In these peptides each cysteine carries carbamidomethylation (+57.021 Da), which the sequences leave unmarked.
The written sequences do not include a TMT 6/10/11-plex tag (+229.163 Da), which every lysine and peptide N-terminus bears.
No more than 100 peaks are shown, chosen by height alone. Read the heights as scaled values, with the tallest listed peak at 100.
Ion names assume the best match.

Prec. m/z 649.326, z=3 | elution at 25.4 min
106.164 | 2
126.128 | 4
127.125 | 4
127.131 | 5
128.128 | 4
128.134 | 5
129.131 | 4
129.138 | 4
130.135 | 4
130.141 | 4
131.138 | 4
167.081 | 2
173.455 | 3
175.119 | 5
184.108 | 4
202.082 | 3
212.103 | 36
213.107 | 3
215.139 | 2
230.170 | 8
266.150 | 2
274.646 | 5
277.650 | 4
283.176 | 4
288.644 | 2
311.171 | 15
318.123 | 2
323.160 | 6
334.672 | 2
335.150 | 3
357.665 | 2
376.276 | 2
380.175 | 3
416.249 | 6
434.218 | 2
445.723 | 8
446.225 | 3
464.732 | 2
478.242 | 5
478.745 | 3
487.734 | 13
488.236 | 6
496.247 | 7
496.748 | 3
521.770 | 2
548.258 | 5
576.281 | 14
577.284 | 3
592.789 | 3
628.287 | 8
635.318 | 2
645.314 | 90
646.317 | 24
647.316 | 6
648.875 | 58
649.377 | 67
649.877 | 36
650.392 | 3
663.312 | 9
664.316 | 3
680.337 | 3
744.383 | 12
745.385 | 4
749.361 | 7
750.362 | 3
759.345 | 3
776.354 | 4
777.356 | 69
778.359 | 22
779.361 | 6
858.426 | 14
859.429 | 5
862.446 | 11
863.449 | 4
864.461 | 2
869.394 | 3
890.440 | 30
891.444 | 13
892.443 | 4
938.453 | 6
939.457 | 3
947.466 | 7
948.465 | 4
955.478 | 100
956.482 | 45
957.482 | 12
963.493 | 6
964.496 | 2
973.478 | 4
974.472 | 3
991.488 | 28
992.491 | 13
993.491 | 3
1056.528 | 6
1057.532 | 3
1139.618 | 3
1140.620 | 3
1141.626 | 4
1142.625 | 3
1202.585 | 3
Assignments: 126.128 [tag reporter], 127.125 [tag reporter], 127.131 [tag reporter], 128.128 [tag reporter], 128.134 [tag reporter], 129.131 [tag reporter], 129.138 [tag reporter], 130.135 [tag reporter], 130.141 [tag reporter], 131.138 [tag reporter], 175.119 [y1], 184.108 [PN-CO internal], 202.082 [SN internal], 212.103 [PN internal], 213.107 [PN internal 13C], 215.139 [LT internal], 230.170 [intact tag], 311.171 [PNV internal], 318.123 [y2-NH3], 323.160 [y5(2+)], 335.150 [y2], 416.249 [b1], 434.218 [y3], 478.242 [y8(2+)], 478.745 [y8(2+) 13C], 548.258 [y4], 576.281 [b2], 577.284 [b2 13C], 628.287 [y5-NH3], 635.318 [a3], 645.314 [y5], 646.317 [y5 13C], 647.316 [y5 13C2], 663.312 [b3], 664.316 [b3 13C], 744.383 [y6], 745.385 [y6 13C], 749.361 [a4], 750.362 [a4 13C], 759.345 [b4-H2O], 777.356 [b4], 778.359 [b4 13C], 779.361 [b4 13C2], 858.426 [y7], 859.429 [y7 13C], 862.446 [a5], 863.449 [a5 13C], 890.440 [b5], 891.444 [b5 13C], 892.443 [b5 13C2], 938.453 [y8-NH3], 939.457 [y8-NH3 13C], 955.478 [y8], 956.482 [y8 13C], 957.482 [y8 13C2], 963.493 [a6], 964.496 [a6 13C], 973.478 [b6-H2O], 991.488 [b6], 992.491 [b6 13C], 993.491 [b6 13C2], 1056.528 [y9], 1057.532 [y9 13C], 1202.585 [b8]
Leading candidate: WCSNLTPNVPNVCR, 99%
Modified residues: only the fixed ones
Elemental formula: C80[13C]4H133N24[15N]O24S2
Intensity explained: 72%
Cleavages seen: 13 of 13
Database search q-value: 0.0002
From protein: Sperm acrosome membrane-associated protein 3 (SPACA3, Q8IXA5)
Position in protein: 150-163
Protein's organism: Homo sapiens
Observed mass: 1944.956 Da
Residues whose order the peaks leave open: none

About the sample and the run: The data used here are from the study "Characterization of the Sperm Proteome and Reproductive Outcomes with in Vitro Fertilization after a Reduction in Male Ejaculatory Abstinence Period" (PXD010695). Origin (species): Homo sapiens. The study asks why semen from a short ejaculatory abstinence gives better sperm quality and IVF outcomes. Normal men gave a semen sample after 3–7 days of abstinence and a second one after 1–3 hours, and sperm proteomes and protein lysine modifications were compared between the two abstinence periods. Conditions of this sample: material: sperm from semen; clinical group: normal. For digestion, trypsin was used. Precursors were fragmented using HCD; instrument: Orbitrap Fusion.